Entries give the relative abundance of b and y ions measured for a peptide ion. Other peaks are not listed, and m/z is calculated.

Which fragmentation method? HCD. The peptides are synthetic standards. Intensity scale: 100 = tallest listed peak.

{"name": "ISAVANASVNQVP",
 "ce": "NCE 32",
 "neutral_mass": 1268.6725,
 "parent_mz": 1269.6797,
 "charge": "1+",
 "peakList": [[627.346, 100, "b7+"], [1055.548, 60, "b11+"], [371.229, 56, "b4+"], [272.160, 53, "b3+"], [556.309, 51, "y5+"], [442.266, 48, "b5+"], [927.489, 40, "b10+"], [714.378, 34, "y7+"], [813.446, 29, "b9+"], [457.241, 14, "y4+"]]}

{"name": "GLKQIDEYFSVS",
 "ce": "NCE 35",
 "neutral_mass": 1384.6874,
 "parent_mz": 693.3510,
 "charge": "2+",
 "peakList": [[784.420, 100, "b7+"], [205.118, 88, "y2+"], [427.266, 77, "b4+"], [947.483, 72, "b8+"], [540.350, 59, "b5+"], [655.377, 45, "b6+"], [299.208, 25, "b3+"], [171.113, 17, "b2+"], [1181.584, 10, "b10+"], [392.714, 7, "b7++"], [1094.552, 7, "b9+"], [292.150, 6, "y3+"], [328.192, 6, "b6++"], [474.245, 4, "b8++"]]}

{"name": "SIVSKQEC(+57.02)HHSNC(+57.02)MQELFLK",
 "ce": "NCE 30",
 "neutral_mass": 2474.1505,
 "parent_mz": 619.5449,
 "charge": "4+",
 "peakList": [[759.019, 100, "y18+++"], [201.123, 50, "b2+"], [147.113, 39, "y1+"], [777.451, 36, "y6+"], [649.392, 35, "y5+"], [784.341, 33, "b13++"], [696.985, 30, "y16+++"], [725.996, 26, "y17+++"], [260.197, 23, "y2+"], [704.325, 23, "b12++"], [407.265, 22, "y3+"], [520.349, 19, "y4+"], [523.230, 17, "b13+++"], [703.831, 12, "y11++"], [849.861, 11, "b14++"], [978.411, 10, "b16++"], [603.788, 8, "b10++"], [300.192, 7, "b3+"], [534.764, 5, "y8++"]]}

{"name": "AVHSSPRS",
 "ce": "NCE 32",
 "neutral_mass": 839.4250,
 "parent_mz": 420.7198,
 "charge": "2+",
 "peakList": [[533.268, 100, "y5+"], [335.667, 86, "y6++"], [670.327, 35, "y6+"], [446.236, 29, "y4+"], [308.172, 14, "b3+"], [359.204, 8, "y3+"], [106.050, 5, "y1+"], [171.113, 5, "b2+"], [385.201, 2, "y7++"]]}

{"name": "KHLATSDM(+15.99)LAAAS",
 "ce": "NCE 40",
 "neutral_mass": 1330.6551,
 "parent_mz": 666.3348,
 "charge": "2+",
 "peakList": [[450.716, 100, "b8++"], [900.424, 72, "b8+"], [377.198, 40, "b7++"], [507.258, 32, "b9++"], [753.389, 31, "b7+"], [177.087, 31, "y2+"], [542.776, 23, "b10++"], [379.245, 21, "b3+"], [450.282, 19, "b4+"], [266.161, 18, "b2+"], [106.050, 18, "y1+"], [1013.508, 10, "b9+"], [551.330, 10, "b5+"], [1084.546, 9, "b10+"], [638.362, 6, "b6+"], [578.295, 5, "b11++"], [1155.583, 5, "b11+"], [953.424, 4, "y10+"], [248.124, 4, "y3+"]]}

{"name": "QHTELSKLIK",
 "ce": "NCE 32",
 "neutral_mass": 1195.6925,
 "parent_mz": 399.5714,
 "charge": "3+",
 "peakList": [[147.113, 100, "y1+"], [260.197, 44, "y2+"], [373.281, 38, "y3+"], [588.408, 38, "y5+"], [501.376, 19, "y4+"], [701.492, 16, "y6+"], [294.708, 9, "y5++"], [351.250, 7, "y6++"], [266.125, 7, "b2+"], [496.215, 6, "b4+"], [466.295, 5, "y8++"], [251.192, 4, "y4++"], [609.299, 3, "b5+"], [830.535, 3, "y7+"], [187.144, 3, "y3++"], [534.824, 2, "y9++"], [931.582, 2, "y8+"], [367.172, 2, "b3+"], [415.771, 2, "y7++"]]}

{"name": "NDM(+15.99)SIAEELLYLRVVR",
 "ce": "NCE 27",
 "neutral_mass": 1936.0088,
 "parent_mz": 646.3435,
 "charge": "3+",
 "peakList": [[680.901, 100, "y11++"], [780.959, 77, "y13++"], [737.443, 34, "y12++"], [854.477, 27, "y14++"], [645.382, 19, "y10++"], [230.077, 13, "b2+"], [377.113, 12, "b3+"], [580.861, 7, "y9++"], [911.990, 7, "y15++"], [516.340, 6, "y8++"], [464.145, 6, "b4+"], [175.119, 3, "y1+"], [403.256, 2, "y6++"], [459.798, 2, "y7++"], [577.229, 1, "b5+"], [648.266, 1, "b6+"], [373.256, 1, "y3+"]]}

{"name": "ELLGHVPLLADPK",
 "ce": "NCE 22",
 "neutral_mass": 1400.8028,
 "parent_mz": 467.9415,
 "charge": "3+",
 "peakList": [[244.166, 100, "y2+"], [543.314, 66, "y5+"], [580.345, 53, "y11++"], [523.803, 44, "y10++"], [430.230, 38, "y4+"], [753.451, 23, "y7+"], [377.229, 17, "y7++"], [656.398, 13, "y6+"], [243.134, 11, "b2+"], [649.367, 7, "b6+"], [859.504, 7, "b8+"], [147.113, 7, "y1+"]]}

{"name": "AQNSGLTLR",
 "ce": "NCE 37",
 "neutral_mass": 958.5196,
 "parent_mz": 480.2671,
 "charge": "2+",
 "peakList": [[760.431, 100, "y7+"], [646.388, 35, "y6+"], [200.103, 32, "b2+"], [559.356, 29, "y5+"], [175.119, 24, "y1+"], [389.251, 23, "y3+"], [502.335, 9, "y4+"], [288.203, 8, "y2+"], [314.146, 2, "b3+"], [888.490, 1, "y8+"], [251.671, 1, "y4++"], [401.178, 1, "b4+"]]}

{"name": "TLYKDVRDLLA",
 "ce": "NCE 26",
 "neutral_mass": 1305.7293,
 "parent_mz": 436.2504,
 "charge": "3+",
 "peakList": [[552.806, 100, "b9++"], [496.264, 66, "b8++"], [215.139, 30, "b2+"], [609.348, 29, "b10++"], [546.806, 18, "y9++"], [621.324, 10, "b5+"], [801.446, 8, "y7+"], [1104.605, 6, "b9+"], [203.139, 5, "y2+"], [378.202, 4, "b3+"], [603.348, 4, "y10++"], [465.274, 3, "y8++"], [991.521, 2, "b8+"], [686.420, 2, "y6+"], [438.751, 1, "b7++"], [929.541, 1, "y8+"], [506.297, 1, "b4+"]]}

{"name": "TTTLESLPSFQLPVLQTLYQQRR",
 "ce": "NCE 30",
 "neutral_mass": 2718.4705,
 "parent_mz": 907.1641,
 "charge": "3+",
 "peakList": [[987.550, 100, "y16++"], [1087.608, 21, "y18++"], [1152.129, 13, "y19++"], [1044.092, 11, "y17++"], [1208.671, 5, "y20++"], [701.402, 3, "y11++"], [1259.195, 3, "y21++"], [939.023, 3, "y15++"], [304.150, 3, "b3+"], [895.507, 3, "y14++"], [175.119, 2, "y1+"], [203.103, 2, "b2+"], [546.277, 2, "b5+"], [417.234, 2, "b4+"], [821.973, 2, "y13++"], [757.944, 1, "y12++"], [746.393, 1, "b7+"]]}

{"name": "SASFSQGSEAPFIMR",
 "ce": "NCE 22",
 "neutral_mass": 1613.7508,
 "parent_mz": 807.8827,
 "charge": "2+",
 "peakList": [[1007.498, 100, "y9+"], [663.365, 76, "y5+"], [1222.589, 53, "y11+"], [734.402, 41, "y6+"], [1135.556, 39, "y10+"], [728.848, 32, "y13++"], [950.476, 27, "y8+"], [306.159, 26, "y2+"], [863.444, 24, "y7+"], [952.401, 22, "b10+"], [685.332, 19, "y12++"], [611.798, 15, "y11++"], [608.267, 14, "b6+"], [480.209, 12, "b5+"], [246.108, 12, "b3+"], [881.364, 10, "b9+"], [419.243, 9, "y3+"], [175.119, 9, "y1+"], [393.177, 8, "b4+"], [665.289, 8, "b7+"], [1309.606, 7, "b13+"], [568.282, 6, "y10++"], [752.321, 6, "b8+"], [1369.657, 5, "y12+"], [159.076, 4, "b2+"], [1440.646, 4, "b14+"], [566.312, 3, "y4+"], [1196.522, 3, "b12+"], [764.367, 3, "y14++"], [1456.689, 2, "y13+"], [1049.453, 1, "b11+"]]}

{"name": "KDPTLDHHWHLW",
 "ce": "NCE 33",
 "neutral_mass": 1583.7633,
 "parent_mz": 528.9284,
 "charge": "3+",
 "peakList": [[205.097, 100, "y1+"], [671.328, 88, "y10++"], [318.181, 68, "y2+"], [634.302, 61, "b10++"], [244.129, 47, "b2+"], [458.222, 35, "y6++"], [455.240, 35, "y3+"], [389.693, 24, "y5++"], [670.341, 23, "b6+"], [728.841, 22, "y11++"], [641.319, 22, "y4+"], [778.378, 17, "y5+"], [622.802, 15, "y9++"], [690.844, 15, "b11++"], [807.400, 12, "b7+"], [572.278, 11, "y8++"], [915.437, 9, "y6+"], [472.733, 9, "b8++"], [565.773, 8, "b9++"], [1030.464, 7, "y7+"], [1130.538, 6, "b9+"], [1143.548, 5, "y8+"], [442.230, 5, "b4+"], [944.458, 4, "b8+"], [515.736, 4, "y7++"], [404.203, 3, "b7++"], [1244.596, 3, "y9+"], [341.182, 2, "b3+"]]}